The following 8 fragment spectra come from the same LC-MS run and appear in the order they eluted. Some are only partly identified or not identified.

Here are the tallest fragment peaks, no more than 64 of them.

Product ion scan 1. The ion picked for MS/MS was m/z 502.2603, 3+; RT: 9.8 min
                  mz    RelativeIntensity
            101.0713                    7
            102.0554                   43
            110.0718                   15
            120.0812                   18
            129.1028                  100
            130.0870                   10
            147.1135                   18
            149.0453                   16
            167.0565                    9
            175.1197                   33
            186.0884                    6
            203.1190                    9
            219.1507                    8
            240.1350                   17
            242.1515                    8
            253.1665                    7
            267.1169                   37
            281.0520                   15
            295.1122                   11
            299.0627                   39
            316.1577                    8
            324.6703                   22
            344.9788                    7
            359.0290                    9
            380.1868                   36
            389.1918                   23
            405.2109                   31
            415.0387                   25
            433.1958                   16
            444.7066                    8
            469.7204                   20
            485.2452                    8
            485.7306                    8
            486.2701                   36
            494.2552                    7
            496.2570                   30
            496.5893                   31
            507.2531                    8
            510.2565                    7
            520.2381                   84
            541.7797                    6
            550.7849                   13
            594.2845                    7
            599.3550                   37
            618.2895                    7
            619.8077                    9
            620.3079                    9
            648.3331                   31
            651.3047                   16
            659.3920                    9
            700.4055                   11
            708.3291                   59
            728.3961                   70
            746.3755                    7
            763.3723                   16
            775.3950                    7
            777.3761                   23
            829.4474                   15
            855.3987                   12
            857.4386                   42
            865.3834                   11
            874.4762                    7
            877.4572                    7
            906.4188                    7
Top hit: LRSELEEKDTER (confidence 99%)
PTMs: none
From protein: Cytospin-A (Specc1l, Q2KN98)
Measured neutral mass: 1503.759 Da
Ion assignments: imm(E) (102.0554), y1 (175.1197), b2-NH3 (253.1665), y5-NH3(2+) (316.1577), y5(2+) (324.6703), y6-H2O(2+) (380.1868), y6(2+) (389.1918), y3 (405.2109), y7-H2O(2+) (444.7066), b4 (486.2701), p-H2O(3+) (496.2570), p-NH3(3+) (496.5893), y8(2+) (510.2565), y4 (520.2381), b9-H2O(2+) (541.7797), b9(2+) (550.7849), b5 (599.3550), y10(2+) (618.2895), y5 (648.3331), a6 (700.4055), b6 (728.3961), y6 (777.3761), a7 (829.4474), b7 (857.4386), y7 (906.4188)
Further peaks fit a co-eluting peptide: M[+15.9949]FGGSGTSSR, charge 2, m/z 501.72; its peaks: b2 (295.1122), y5 (507.2531), y6 (594.2845), y7 (651.3047), y8 (708.3291), y9 (855.3987)

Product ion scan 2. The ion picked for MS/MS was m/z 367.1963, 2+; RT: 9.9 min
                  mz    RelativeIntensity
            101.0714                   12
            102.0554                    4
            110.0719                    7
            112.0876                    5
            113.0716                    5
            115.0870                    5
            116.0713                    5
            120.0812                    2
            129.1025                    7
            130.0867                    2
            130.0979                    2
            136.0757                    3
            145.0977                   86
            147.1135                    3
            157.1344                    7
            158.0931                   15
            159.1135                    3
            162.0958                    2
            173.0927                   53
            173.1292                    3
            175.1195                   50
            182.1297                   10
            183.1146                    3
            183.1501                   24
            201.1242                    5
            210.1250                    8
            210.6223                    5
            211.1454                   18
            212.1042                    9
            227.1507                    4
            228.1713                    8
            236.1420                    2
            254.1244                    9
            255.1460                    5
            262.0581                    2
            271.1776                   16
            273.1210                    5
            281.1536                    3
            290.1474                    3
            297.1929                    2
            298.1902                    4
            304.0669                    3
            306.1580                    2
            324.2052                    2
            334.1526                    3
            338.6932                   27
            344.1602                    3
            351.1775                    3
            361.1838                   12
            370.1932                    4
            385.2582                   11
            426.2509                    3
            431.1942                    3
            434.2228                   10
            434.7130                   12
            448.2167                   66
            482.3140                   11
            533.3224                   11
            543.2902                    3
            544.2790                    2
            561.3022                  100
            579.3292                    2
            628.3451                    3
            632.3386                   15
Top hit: TALSADR (confidence 99%)
PTMs: none
Measured neutral mass: 732.378 Da
Ion assignments: imm(R-NH3) (112.0876), a2 (145.0977), y1-NH3 (158.0931), b2 (173.0927), internal-LS-CO (173.1292), y1 (175.1195), internal-LS-H2O (183.1146), internal-LS (201.1242), y2-NH3 (273.1210), y5(2+) (281.1536), y2 (290.1474), y3-NH3 (344.1602), y3 (361.1838), y4-NH3 (431.1942), y4 (448.2167), y5-H2O (543.2902), y5-NH3 (544.2790), y5 (561.3022), y6 (632.3386)

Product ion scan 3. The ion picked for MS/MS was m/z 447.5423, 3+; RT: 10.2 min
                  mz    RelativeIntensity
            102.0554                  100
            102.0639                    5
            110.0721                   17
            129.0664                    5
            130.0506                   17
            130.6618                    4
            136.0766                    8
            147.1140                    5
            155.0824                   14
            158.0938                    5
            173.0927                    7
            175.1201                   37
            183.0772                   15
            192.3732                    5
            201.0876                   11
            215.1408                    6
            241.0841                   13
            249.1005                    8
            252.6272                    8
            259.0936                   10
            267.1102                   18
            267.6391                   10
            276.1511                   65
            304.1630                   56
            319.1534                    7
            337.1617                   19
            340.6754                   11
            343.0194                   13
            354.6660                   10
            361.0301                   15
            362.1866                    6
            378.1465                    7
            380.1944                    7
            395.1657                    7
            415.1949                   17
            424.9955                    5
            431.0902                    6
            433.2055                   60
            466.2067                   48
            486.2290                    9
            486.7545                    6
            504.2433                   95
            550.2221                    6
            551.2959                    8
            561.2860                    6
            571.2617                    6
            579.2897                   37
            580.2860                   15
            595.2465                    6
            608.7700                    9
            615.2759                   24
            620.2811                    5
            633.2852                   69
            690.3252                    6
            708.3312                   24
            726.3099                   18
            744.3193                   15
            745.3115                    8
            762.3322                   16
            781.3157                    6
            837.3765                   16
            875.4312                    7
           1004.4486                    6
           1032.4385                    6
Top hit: AQHELEEAEER (confidence 99%)
PTMs: none
From protein: Myosin-3 (Myh3, P13541)
Measured neutral mass: 1339.605 Da
Ion assignments: imm(E) (102.0554), imm(H) (110.0721), y1-NH3 (158.0938), internal-EA-CO (173.0927), y1 (175.1201), b2-NH3 (183.0772), internal-EA (201.0876), internal-EE-H2O (241.0841), internal-HE-H2O (249.1005), y4(2+) (252.6272), internal-EE (259.0936), internal-HE (267.1102), y2 (304.1630), b3-H2O (319.1534), b3 (337.1617), b6(2+) (354.6660), internal-HEL-H2O (362.1866), internal-HEL (380.1944), internal-QHE (395.1657), y3-H2O (415.1949), y3 (433.2055), b4 (466.2067), y4-H2O (486.2290), y4 (504.2433), a5 (551.2959), b5-H2O (561.2860), y9(2+) (571.2617), b5 (579.2897), y5-H2O (615.2759), y5 (633.2852), b6-H2O (690.3252), b6 (708.3312), y6-H2O (744.3193), y6 (762.3322), b7 (837.3765), y8 (1004.4486)

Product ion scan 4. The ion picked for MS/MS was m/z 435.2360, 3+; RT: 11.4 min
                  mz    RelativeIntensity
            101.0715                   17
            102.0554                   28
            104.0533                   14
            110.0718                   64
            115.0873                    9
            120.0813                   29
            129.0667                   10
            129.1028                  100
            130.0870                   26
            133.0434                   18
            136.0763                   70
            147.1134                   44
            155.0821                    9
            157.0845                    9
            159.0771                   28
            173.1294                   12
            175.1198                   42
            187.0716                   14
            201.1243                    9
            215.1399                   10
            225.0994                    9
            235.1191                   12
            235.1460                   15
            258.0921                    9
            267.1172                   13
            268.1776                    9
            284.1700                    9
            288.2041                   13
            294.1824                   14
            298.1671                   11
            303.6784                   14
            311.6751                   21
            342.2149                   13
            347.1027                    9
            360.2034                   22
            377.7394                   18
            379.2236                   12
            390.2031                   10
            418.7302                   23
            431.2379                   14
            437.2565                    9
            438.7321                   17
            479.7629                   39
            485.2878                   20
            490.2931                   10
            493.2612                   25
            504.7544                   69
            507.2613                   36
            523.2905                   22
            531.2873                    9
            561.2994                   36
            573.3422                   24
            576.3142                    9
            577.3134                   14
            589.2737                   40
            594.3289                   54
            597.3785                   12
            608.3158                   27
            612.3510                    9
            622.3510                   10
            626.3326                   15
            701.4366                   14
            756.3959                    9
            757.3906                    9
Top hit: EENVPLNTLFK (confidence 75%); or TVPLNTNSVSSGK (confidence 15%)
Measured neutral mass: 1302.686 Da
Ion assignments under the best match: a1 (102.0554), imm(F) (120.0813), y1-H2O (129.1028), y1-NH3 (130.0870), y1 (147.1134), y2 (294.1824), y4-H2O (490.2931), y5 (622.3510)

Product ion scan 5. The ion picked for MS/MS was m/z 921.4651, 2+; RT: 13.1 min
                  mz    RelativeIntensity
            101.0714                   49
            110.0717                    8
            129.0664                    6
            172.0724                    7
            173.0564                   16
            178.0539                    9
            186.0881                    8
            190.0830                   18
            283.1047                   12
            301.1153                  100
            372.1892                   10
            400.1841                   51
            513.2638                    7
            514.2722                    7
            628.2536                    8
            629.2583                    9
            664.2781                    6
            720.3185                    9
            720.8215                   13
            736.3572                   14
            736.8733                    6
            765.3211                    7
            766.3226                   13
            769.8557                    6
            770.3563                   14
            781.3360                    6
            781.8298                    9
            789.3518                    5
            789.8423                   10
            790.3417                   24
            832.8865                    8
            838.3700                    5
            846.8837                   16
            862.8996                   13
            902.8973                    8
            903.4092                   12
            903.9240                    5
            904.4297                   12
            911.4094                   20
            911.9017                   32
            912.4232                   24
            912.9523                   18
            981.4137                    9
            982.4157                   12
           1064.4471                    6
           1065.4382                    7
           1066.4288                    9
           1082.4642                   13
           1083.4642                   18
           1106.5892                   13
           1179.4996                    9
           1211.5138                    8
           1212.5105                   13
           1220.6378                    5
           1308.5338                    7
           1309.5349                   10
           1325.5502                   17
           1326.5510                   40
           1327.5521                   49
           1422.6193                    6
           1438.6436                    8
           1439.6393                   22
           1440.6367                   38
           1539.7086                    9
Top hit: EQIHNNPGTYQQLATK (confidence 60%)
Measured neutral mass: 1840.916 Da
Ion assignments: imm(Q) (101.0714), imm(H) (110.0717), y13(2+) (736.3572), p-NH3(2+) (912.9523), y10 (1106.5892), y11 (1220.6378)

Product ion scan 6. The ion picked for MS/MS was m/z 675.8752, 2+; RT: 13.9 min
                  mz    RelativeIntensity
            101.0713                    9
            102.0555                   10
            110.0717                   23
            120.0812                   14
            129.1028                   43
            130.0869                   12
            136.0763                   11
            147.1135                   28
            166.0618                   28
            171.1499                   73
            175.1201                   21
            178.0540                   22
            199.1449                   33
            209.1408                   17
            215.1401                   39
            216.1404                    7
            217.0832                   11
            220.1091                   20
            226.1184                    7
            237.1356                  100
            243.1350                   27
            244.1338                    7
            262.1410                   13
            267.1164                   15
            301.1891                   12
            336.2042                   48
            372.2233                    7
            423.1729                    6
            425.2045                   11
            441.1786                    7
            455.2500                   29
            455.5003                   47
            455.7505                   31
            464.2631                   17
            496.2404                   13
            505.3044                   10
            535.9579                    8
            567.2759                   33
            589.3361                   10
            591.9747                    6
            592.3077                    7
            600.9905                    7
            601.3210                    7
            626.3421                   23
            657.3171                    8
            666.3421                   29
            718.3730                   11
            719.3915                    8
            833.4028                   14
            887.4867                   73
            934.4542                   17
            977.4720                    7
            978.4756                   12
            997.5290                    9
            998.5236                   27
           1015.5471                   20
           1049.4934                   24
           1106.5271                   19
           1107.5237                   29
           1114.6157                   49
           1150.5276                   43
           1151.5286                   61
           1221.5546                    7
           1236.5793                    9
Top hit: VHVQPAVDTSGIK (confidence 99%)
PTMs: none
From protein: Filamin-C (Flnc, Q8VHX6)
Measured neutral mass: 1349.736 Da
Ion assignments: imm(Q) (101.0713), imm(H) (110.0717), y1-H2O (129.1028), y1-NH3 (130.0869), y1 (147.1135), a2 (209.1408), b2 (237.1356), b3 (336.2042), b4 (464.2631), y5 (505.3044), y12(2+) (626.3421), y7 (719.3915), y9 (887.4867), y10-H2O (997.5290), y10-NH3 (998.5236), y10 (1015.5471), y11 (1114.6157)
Further peaks fit a co-eluting peptide: VVTDTDETELAR, charge 2, m/z 674.84; its peaks: y1 (175.1201), b2 (199.1449), y5 (589.3361), y6 (718.3730), y7 (833.4028), y8 (934.4542), y10 (1150.5276)

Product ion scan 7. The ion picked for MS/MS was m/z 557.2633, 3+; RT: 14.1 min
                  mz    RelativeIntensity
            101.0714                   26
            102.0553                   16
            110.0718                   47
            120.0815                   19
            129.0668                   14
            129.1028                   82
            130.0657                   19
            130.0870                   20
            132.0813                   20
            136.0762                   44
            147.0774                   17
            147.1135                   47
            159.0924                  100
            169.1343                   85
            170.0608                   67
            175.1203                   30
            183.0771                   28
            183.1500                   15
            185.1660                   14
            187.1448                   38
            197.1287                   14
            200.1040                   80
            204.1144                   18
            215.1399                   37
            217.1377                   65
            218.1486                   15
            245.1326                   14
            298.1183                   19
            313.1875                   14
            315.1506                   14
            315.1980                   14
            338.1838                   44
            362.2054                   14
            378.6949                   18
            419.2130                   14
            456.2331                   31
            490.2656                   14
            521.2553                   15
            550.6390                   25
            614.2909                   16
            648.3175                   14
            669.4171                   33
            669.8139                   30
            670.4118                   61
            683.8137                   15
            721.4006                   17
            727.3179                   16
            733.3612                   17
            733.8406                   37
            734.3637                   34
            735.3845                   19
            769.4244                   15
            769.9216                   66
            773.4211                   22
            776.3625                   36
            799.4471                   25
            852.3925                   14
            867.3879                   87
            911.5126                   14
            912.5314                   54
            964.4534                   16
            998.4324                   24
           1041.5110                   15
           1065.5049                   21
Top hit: WQQWADEHVQSQK (confidence 99%)
PTMs: none
From protein: Actin-binding Rho-activating protein (Abra, Q8BUZ1)
Measured neutral mass: 1668.768 Da
Ion assignments: imm(Q) (101.0714), imm(E) (102.0553), imm(H) (110.0718), y1-H2O (129.1028), y1-NH3 (130.0870), y1 (147.1135), imm(W) (159.0924), b2-NH3 (298.1183), b2 (315.1506), y3 (362.2054), y7-H2O(2+) (419.2130), y4 (490.2656), y9(2+) (521.2553), y10(2+) (614.2909), y11-NH3(2+) (669.8139), y12-NH3(2+) (733.8406), y9 (1041.5110)

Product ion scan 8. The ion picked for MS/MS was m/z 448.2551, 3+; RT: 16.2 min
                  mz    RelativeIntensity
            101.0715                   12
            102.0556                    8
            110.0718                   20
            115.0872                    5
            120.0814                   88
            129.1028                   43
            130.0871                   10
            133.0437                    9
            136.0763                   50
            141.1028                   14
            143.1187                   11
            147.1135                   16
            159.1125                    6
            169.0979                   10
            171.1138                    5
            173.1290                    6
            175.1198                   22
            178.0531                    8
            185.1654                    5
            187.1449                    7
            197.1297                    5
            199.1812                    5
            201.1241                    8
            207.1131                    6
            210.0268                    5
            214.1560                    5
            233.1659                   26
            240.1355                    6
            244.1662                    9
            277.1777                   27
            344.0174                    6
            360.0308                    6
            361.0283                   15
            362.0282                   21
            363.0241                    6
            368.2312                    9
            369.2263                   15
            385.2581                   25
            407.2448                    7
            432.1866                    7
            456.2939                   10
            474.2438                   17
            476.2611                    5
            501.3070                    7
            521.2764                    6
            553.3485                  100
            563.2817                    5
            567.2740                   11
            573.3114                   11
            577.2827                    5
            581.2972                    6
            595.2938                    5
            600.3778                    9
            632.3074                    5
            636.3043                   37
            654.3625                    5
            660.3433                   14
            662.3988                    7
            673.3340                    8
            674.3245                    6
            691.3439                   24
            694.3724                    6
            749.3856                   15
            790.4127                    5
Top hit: SKQPSYVPAPLR (confidence 90%)
PTMs: none
From protein: LIM domain only 7 (Lmo7, A0AAQ4VMW3)
Measured neutral mass: 1341.743 Da
Ion assignments: imm(Q) (101.0715), imm(Y) (136.0763), y1 (175.1198), y5(2+) (277.1777), y3-NH3 (368.2312), y3 (385.2581), y4 (456.2939), y5 (553.3485), b6-H2O (673.3340), b6 (691.3439), b7 (790.4127)

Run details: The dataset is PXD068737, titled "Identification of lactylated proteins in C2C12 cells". Species sampled: Mus musculus. C2C12 cells treated with 50 mM lactate; lysates immunoprecipitated with anti-lactyl antibody; LC-MS/MS on Orbitrap Exploris 480. Sample conditions: strain: C2C12; material: cells; treatment: lactate; dose: 50 mM; extract: anti-lactyl-lysine immunoprecipitation. Digestion of the proteins employed trypsin. The instrument in this experiment was Orbitrap Exploris 480; ions were fragmented by HCD.